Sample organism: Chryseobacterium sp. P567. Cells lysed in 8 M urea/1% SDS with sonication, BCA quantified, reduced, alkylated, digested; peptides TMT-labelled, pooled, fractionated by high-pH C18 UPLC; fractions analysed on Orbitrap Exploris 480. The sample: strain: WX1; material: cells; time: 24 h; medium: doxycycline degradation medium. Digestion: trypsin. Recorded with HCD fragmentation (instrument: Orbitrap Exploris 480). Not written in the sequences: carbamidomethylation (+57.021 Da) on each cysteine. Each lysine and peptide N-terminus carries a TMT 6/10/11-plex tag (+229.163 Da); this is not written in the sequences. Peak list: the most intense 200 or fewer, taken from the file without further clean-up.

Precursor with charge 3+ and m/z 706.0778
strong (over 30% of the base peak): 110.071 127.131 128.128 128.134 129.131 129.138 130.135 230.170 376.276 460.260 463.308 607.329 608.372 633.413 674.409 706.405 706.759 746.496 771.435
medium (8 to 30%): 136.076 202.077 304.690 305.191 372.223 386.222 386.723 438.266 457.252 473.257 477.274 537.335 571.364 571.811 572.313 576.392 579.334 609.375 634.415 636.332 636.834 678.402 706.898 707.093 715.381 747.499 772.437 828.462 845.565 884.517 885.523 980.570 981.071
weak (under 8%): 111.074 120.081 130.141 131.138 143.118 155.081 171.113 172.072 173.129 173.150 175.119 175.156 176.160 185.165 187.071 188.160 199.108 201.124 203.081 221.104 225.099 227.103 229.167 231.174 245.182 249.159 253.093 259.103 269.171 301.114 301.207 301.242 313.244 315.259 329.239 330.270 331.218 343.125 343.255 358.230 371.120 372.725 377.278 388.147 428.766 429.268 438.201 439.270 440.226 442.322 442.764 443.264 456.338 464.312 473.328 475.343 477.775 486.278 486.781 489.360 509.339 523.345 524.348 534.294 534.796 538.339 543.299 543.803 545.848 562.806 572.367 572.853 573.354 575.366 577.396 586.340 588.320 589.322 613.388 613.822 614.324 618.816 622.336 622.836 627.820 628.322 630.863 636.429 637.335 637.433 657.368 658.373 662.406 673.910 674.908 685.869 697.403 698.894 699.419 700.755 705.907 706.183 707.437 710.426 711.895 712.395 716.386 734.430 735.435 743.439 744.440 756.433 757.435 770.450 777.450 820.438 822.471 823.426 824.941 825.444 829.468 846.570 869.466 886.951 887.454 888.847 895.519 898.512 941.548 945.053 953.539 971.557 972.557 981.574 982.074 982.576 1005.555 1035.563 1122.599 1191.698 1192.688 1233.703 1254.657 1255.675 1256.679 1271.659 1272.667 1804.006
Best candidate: AHVAYISNGEVIGLSK
Estimated probability: 0.99
Modified residues: only the fixed ones
Chemical formula: C90[13C]8H160N22[15N]2O27
Monoisotopic mass: 2115.2094 Da
Mass error: +1.0 ppm
Explained intensity: 54%
Bond coverage: 15 of 15
Neutral mass: 2115.212 Da
Order not shown by the fragments: none
Peak assignments:
y1: 376.276
y2: 463.308
y3: 576.392
y4: 633.413
y5: 746.496
y6: 845.565
b1: 301.207
b2: 438.266
b3: 537.335
b3++: 269.171
b4: 608.372
b4++: 304.690
b5: 771.435
b5++: 386.222
b6: 884.517
b6++: 442.764
b7: 971.557
b7++: 486.278
b8++: 543.299
b9++: 571.811
b10: 1271.659
b10++: 636.332
b11++: 685.869
b7-H2O: 953.539
b7-H2O++: 477.274
b8-H2O++: 534.294
b9-H2O++: 562.806
b10-NH3++: 627.820
a3: 509.339
a5: 743.439
internal VA-CO: 143.118
internal VA: 171.113
internal NG: 172.072
internal IS-CO: 173.129
internal GE: 187.071
internal IS: 201.124
internal SNG: 259.103
internal NGE: 301.114
internal SNGE: 388.147
immonium H: 110.071
immonium Y: 136.076
whole tag: 230.170
reporter ion: 127.131
reporter ion: 128.128
reporter ion: 128.134
reporter ion: 129.131
reporter ion: 129.138
reporter ion: 130.135
reporter ion: 130.141
reporter ion: 131.138
immonium H isotope: 111.074
whole tag isotope: 231.174
b4++ isotope: 305.191
y1 isotope: 377.278
b5++ isotope: 386.723
b2 isotope: 439.270
b6++ isotope: 443.264
y2 isotope: 464.312
b7-H2O++ isotope: 477.775
b7++ isotope: 486.781
b8-H2O++ isotope: 534.796
b3 isotope: 538.339
b8++ isotope: 543.803
b9++ isotope: 572.313
y3 isotope: 577.396
b4 isotope: 609.375
b10-NH3++ isotope: 628.322
y4 isotope: 634.415
b10++ isotope: 636.834
b10++ 2nd isotope: 637.335
a5 isotope: 744.440
y5 isotope: 747.499
b5 isotope: 772.437
y6 isotope: 846.570
b6 isotope: 885.523
b7 isotope: 972.557
b10 isotope: 1272.667